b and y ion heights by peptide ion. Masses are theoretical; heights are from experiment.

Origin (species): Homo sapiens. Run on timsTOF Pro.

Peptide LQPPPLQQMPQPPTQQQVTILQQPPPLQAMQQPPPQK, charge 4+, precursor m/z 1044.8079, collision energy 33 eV
    242.150,302 b2
    372.224,462 y3
    436.255,484 b4
    533.308,284 b5
    566.330,409 y5
    646.392,302 b6
    681.864,315 y12²⁺
    694.388,293 y6
    730.390,449 y13²⁺
    774.451,40 b7
    778.916,999 y14²⁺
    822.447,182 y7
    842.946,249 y15²⁺
    902.509,213 b8
    906.975,271 y16²⁺
    963.517,302 y17²⁺
    1024.524,409 y9
    1033.550,240 b9
    1070.583,44 y19²⁺
    1258.661,182 b11
    1265.667,213 y11

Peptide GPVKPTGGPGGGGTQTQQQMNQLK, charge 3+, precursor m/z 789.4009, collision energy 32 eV
    254.150,427 b3
    260.197,586 y2
    347.698,213 b8²⁺
    381.202,309 y6²⁺
    382.245,513 b4
    388.255,331 y3
    396.224,191 b9²⁺
    502.298,427 y4
    509.261,159 y8²⁺
    510.267,549 b13²⁺
    559.785,677 y9²⁺
    560.791,377 b14²⁺
    580.345,291 b6
    623.814,999 y10²⁺
    624.820,363 b15²⁺
    633.339,486 y5
    637.367,286 b7
    674.338,404 y11²⁺
    675.344,759 b16²⁺
    694.388,422 b8
    702.849,41 y12²⁺
    731.359,259 y13²⁺
    739.373,777 b17²⁺
    761.397,844 y6
    788.381,50 y15²⁺
    791.441,164 b9
    803.403,381 b18²⁺
    836.907,95 y16²⁺
    848.462,495 b10
    865.418,372 y17²⁺
    867.432,767 b19²⁺
    889.456,872 y7
    905.484,400 b11
    932.952,531 b20²⁺
    944.453,218 y19²⁺
    962.505,359 b12
    989.974,413 b21²⁺
    992.979,232 y20²⁺
    1017.515,454 y8
    1019.527,704 b13
    1054.003,331 b22²⁺
    1057.026,363 y21²⁺
    1110.545,504 b23²⁺
    1118.562,213 y9
    1120.575,390 b14
    1246.621,227 y10
    1248.633,227 b15
    1347.669,54 y11
    1477.739,45 b17

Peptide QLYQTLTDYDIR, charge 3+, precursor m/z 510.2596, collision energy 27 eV
    242.150,127 b2
    288.203,751 y2
    391.688,264 y6²⁺
    403.230,558 y3
    405.213,213 b3
    533.272,467 b4
    566.293,644 y4
    634.320,522 b5
    644.314,522 y10²⁺
    681.320,527 y5
    782.368,999 y6
    848.451,345 b7
    996.500,264 y8

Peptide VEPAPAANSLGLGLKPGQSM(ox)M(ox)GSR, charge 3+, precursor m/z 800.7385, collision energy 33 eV
    229.118,345 b2
    326.171,563 b3
    397.208,390 b4
    491.708,527 y9²⁺
    494.261,127 b5
    565.298,390 b6
    636.335,436 b7
    725.861,46 y14²⁺
    782.403,533 y15²⁺
    825.919,325 y16²⁺
    882.940,659 y17²⁺
    885.355,304 y8
    918.459,461 y18²⁺
    950.494,330 b10
    953.977,999 y19²⁺
    982.408,533 y9
    1002.504,918 y20²⁺
    1038.022,56 y21²⁺
    1086.549,421 y22²⁺
    1120.600,289 b12
    1151.070,269 y23²⁺
    1450.714,320 y14

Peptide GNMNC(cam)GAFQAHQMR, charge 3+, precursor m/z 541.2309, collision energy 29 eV
    303.112,433 b3
    306.159,350 y2
    417.155,468 b4
    434.218,300 y3
    459.224,477 y7²⁺
    494.743,517 y8²⁺
    523.253,315 y9²⁺
    571.277,886 y4
    577.186,251 b5
    603.269,969 y10²⁺
    642.314,753 y5
    660.290,999 y11²⁺
    770.373,659 y6
    917.441,280 y7
    988.478,340 y8
    1045.500,497 y9
    1051.408,44 b10

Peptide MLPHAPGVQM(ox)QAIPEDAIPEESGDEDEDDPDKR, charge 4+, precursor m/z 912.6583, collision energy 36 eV
    245.132,279 b2
    303.214,510 y2
    418.241,348 y3
    437.699,307 y7²⁺
    479.243,279 b4
    515.294,534 y4
    539.762,360 b10²⁺
    550.281,138 b5
    603.792,409 b11²⁺
    617.247,498 y10²⁺
    630.321,498 y5
    639.310,999 b12²⁺
    645.758,36 y11²⁺
    647.333,186 b6
    695.852,392 b13²⁺
    704.355,89 b7
    753.795,36 y13²⁺
    803.423,154 b8
    866.843,461 y15²⁺
    874.390,291 y7
    901.932,457 b17²⁺
    923.385,287 y16²⁺
    931.482,315 b9
    958.903,384 y17²⁺
    989.417,235 y8
    1016.417,376 y18²⁺
    1118.460,93 y9
    1129.464,599 y20²⁺
    1136.043,328 b21²⁺
    1186.006,243 y21²⁺
    1221.525,324 y22²⁺
    1277.613,328 b12
    1285.554,336 y23²⁺

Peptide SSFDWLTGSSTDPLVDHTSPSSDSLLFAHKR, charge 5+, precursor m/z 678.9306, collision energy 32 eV
    437.167,999 b4
    440.273,353 y3
    486.293,673 y8²⁺
    511.310,346 y4
    587.322,773 y10²⁺
    623.246,433 b5
    658.378,140 y5
    679.365,706 y12²⁺
    722.881,599 y13²⁺
    771.462,799 y6
    837.378,313 b7
    841.934,626 y15²⁺
    894.399,146 b8
    948.982,519 y17²⁺
    1005.524,220 y18²⁺
    1111.564,446 y20²⁺
    1357.722,393 y12

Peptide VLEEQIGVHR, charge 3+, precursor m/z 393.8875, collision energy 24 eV
    312.178,599 y2
    342.202,227 b3
    411.246,657 y3
    468.268,999 y4
    471.245,217 b4
    581.352,497 y5
    599.304,145 b5
    709.410,709 y6
    838.453,323 y7
    967.496,111 y8

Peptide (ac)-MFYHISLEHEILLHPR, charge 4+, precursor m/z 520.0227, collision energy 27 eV
    272.172,718 y2
    321.127,550 b2
    409.231,697 y3
    507.796,335 y8²⁺
    522.315,999 y4
    572.317,623 y9²⁺
    600.779,295 b9²⁺
    621.249,235 b4
    635.399,557 y5
    672.375,738 y11²⁺
    721.842,442 b11²⁺
    728.917,764 y12²⁺
    748.483,476 y6
    797.447,563 y13²⁺
    821.365,516 b6
    877.525,121 y7
    878.978,838 y14²⁺
    1014.584,315 y8
    1063.492,127 b8

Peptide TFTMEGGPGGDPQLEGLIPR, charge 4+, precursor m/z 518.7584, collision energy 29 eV
    249.123,556 b2
    342.706,999 y6²⁺
    399.248,624 y7²⁺
    555.361,312 y5
    610.254,356 b5
    684.404,643 y6
    797.488,406 y7
    821.350,799 b8

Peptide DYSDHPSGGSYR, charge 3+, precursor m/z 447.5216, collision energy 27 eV
    338.182,252 y2
    362.175,255 y7²⁺
    425.214,343 y3
    430.704,332 y8²⁺
    482.236,339 y4
    488.218,549 y9²⁺
    531.734,359 y10²⁺
    539.257,343 y5
    613.265,297 y11²⁺
    626.289,812 y6
    723.342,999 y7
    860.401,255 y8
    975.428,126 y9